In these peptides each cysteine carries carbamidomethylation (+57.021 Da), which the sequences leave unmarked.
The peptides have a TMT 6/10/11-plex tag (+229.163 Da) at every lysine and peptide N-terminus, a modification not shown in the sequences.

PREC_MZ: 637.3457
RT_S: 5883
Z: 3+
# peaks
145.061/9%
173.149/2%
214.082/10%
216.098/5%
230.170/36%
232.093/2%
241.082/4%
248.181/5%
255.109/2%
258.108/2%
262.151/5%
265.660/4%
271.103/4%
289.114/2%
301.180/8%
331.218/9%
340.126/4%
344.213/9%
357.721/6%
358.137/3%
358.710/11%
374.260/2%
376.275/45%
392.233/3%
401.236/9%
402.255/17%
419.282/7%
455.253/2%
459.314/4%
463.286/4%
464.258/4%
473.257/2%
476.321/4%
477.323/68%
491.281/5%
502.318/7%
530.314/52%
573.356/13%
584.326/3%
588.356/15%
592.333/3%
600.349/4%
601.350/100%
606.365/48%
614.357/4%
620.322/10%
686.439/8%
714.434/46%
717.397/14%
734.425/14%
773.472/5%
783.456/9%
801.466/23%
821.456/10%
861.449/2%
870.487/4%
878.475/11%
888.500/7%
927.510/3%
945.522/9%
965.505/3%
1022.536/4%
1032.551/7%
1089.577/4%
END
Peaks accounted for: internal SG = 145.061 | internal SSG-H2O = 214.082 | internal SQ = 216.098 | tag ion = 230.170 | internal SSG = 232.093 | internal QE = 258.108 | internal SGSG = 289.114 | b1 = 331.218 | y4-H2O^2 = 358.710 | a2 = 374.260 | y1 = 376.275 | b2 = 402.255 | y2-H2O = 459.314 | y2 = 477.323 | a3 = 502.318 | b3 = 530.314 | a4 = 573.356 | b4-NH3 = 584.326 | y3-H2O = 588.356 | b4 = 601.350 | y3 = 606.365 | a5 = 686.439 | b5 = 714.434 | y4-NH3 = 717.397 | y4 = 734.425 | a6 = 773.472 | b6-H2O = 783.456 | b6 = 801.466 | y5 = 821.456 | y6-NH3 = 861.449 | b7-H2O = 870.487 | y6 = 878.475 | b7 = 888.500 | b8-H2O = 927.510 | b8 = 945.522 | y7 = 965.505 | y8 = 1022.536 | b9 = 1032.551 | b10 = 1089.577
Leading candidate: TAQALSSGSGSQETK
Match confidence: very strong, 99%
Next best: none
Molecular formula: C73[13C]8H138N20[15N]2O30
Theoretical neutral mass: 1909.0158 Da
Mass error: -0.3 ppm
Matched intensity: 85%
Bonds covered: 14 of 14
Protein match: Serine/threonine-protein kinase OSR1 (OXSR1, O95747)
Residues: 417-431
Organism: Homo sapiens
Precursor neutral mass: 1909.015 Da
Order not shown by the fragments: none

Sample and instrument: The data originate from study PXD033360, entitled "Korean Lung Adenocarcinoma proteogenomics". The biological source of the sample is Homo sapiens. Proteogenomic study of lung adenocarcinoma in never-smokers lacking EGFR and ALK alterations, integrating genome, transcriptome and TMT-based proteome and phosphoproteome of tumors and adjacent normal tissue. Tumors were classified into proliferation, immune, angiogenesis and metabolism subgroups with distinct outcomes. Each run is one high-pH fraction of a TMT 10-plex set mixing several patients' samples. Recorded for this sample: material: lung tissue; clinical group: never-smoker lung adenocarcinoma without EGFR or ALK alteration; extract: tryptic peptides, high-pH reversed-phase fraction, global proteome; fraction: 12. The protein sample was treated with trypsin for digestion. Spectra were recorded on Q Exactive using HCD fragmentation.